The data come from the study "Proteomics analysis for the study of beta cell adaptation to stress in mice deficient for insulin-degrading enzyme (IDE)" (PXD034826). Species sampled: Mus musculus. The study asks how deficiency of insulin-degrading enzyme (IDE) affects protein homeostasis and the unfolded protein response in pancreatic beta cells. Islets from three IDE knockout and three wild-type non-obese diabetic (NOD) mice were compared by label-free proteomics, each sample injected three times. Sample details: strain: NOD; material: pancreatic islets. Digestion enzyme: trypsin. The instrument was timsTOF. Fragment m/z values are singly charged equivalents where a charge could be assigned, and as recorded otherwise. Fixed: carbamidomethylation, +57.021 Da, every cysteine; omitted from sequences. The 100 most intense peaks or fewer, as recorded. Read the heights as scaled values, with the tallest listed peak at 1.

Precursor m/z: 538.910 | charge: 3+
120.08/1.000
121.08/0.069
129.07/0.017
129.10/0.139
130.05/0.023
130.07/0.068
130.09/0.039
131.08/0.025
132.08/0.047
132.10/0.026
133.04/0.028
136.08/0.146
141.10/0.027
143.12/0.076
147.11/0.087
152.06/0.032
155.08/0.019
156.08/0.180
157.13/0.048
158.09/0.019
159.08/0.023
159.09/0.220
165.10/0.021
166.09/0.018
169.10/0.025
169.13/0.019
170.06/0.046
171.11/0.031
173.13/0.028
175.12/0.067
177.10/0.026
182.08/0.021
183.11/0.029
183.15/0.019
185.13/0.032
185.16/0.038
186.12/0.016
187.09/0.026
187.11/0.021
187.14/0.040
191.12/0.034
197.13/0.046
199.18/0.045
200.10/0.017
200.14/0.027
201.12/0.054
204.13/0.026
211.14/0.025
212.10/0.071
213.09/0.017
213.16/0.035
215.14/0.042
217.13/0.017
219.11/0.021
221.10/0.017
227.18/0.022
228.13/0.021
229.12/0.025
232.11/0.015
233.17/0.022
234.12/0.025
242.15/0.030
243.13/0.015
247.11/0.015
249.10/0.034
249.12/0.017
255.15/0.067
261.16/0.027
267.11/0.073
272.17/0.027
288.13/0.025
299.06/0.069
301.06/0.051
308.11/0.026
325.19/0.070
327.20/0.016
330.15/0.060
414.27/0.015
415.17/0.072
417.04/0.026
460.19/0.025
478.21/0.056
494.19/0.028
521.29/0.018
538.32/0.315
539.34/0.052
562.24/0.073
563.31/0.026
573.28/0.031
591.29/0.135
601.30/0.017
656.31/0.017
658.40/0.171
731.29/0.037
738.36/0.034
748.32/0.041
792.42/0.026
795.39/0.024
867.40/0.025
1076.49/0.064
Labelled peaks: 156.08 is y1 +H; 255.15 is y2 +V; 415.17 is y3 +C; 562.24 is y4 +F; 748.32 is y5 +W; 267.11 is b2 +EH; 478.21 is b4 +PN; 591.29 is b5 +L; 738.36 is b6 +F; 867.40 is b7 +E; 249.10 is b2-H2O; 460.19 is b4-H2O; 573.28 is b5-H2O; 200.14 is int. NL-CO; 212.10 is int. PN; 228.13 is int. NL; 233.17 is int. LF-CO; 261.16 is int. LF; 308.11 is int. FC; 325.19 is int. PNL; 494.19 is int. WFC; 601.30 is int. PNLFE; 120.08 is Imm-F; 133.04 is Imm-C(cam); 159.09 is Imm-W; 121.08 is Imm-F+i
Possible sequences: {"EHPNLFEWFCVH": "99%"}
Modifications: only the fixed ones
Molecular formula: C76H99N19O19S
Matched intensity: 45%
Bonds covered: 9 of 11
Specificity: one end was not made by the enzyme